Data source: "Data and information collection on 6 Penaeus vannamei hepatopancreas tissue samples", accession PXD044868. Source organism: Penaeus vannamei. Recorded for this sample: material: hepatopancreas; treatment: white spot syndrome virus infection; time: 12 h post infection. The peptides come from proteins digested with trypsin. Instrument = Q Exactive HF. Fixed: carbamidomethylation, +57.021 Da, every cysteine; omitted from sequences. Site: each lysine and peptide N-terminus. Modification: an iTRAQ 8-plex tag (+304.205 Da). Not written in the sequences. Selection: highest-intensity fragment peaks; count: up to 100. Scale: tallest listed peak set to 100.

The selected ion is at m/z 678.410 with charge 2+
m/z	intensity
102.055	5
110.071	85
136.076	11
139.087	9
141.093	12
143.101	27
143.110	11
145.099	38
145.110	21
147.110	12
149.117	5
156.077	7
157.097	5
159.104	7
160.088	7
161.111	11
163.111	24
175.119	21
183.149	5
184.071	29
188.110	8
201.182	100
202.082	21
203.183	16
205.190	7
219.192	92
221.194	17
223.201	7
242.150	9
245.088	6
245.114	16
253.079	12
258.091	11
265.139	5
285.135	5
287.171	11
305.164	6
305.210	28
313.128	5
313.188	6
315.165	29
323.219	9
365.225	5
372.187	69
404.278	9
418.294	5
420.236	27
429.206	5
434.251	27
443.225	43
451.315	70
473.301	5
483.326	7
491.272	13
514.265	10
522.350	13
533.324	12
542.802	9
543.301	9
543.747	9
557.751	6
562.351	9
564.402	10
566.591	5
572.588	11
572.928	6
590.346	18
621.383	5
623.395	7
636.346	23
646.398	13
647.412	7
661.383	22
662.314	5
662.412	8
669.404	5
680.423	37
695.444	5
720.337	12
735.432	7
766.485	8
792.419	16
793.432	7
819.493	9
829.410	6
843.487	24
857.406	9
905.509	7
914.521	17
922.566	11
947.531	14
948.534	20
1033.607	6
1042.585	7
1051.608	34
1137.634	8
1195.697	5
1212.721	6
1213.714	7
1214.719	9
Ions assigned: 451.315 y1 +K, 564.402 y2 +L, 695.444 y3 +M, 766.485 y4 +A, 922.566 y6 +GV, 434.251 b1 +E, 491.272 b2 +G, 590.346 b3 +V, 661.383 b4 +A, 792.419 b5 +M, 905.509 b6 +L, 562.351 a3, 669.404 p-H2O²⁺, 102.055 imm E, 305.210 intact tag
Candidate sequences:
1. EGVAMLK	very likely, 90%
Monoisotopic mass: 1354.8104 Da
Bonds covered: 6 of 6
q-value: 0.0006
Observed mass: 1354.805 Da